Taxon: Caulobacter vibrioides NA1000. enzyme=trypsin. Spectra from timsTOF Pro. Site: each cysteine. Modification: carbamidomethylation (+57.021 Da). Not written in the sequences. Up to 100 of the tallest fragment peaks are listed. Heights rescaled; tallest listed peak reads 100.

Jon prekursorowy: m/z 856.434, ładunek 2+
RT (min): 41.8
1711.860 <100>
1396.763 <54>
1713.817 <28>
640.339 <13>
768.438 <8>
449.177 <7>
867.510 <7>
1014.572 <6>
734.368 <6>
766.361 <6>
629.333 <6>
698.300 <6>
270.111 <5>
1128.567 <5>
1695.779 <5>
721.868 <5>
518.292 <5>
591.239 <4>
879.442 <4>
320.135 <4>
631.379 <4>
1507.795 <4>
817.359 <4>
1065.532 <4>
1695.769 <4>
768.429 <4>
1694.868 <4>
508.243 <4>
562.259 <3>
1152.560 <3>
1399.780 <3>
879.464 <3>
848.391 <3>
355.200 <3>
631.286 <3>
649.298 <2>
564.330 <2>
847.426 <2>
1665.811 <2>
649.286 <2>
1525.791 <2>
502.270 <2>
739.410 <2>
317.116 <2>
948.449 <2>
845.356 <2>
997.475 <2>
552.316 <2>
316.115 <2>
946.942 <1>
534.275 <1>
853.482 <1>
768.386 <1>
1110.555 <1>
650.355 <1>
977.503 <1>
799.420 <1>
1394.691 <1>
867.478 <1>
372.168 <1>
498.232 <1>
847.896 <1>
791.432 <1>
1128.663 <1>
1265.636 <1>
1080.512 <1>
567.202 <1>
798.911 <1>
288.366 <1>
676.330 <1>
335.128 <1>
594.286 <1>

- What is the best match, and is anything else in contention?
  {"DAEPGDIFVHIETLR": "almost certain, 99%"}

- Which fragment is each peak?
  PGD internal	270.111
b3	316.115
y4	518.292
y9²⁺	564.330
b6-H2O	567.202
PGDIFV internal	629.333
y5	631.379
y11²⁺	650.355
b7	698.300
y6	768.438
y14²⁺	798.911
b8	845.356
parent-H2O²⁺	847.426
y7	867.510
y8	1014.572
y12	1396.763
y13-H2O	1507.795
y13	1525.791
parent	1711.860

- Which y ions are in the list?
  y4, y5, y6, y7, y8, y9, y11, y12, y13 and y14.

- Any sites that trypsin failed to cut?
  No, none.

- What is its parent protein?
  Cold shock protein cspD (cspD, A0A0H3C7D5), residues 148 to 162.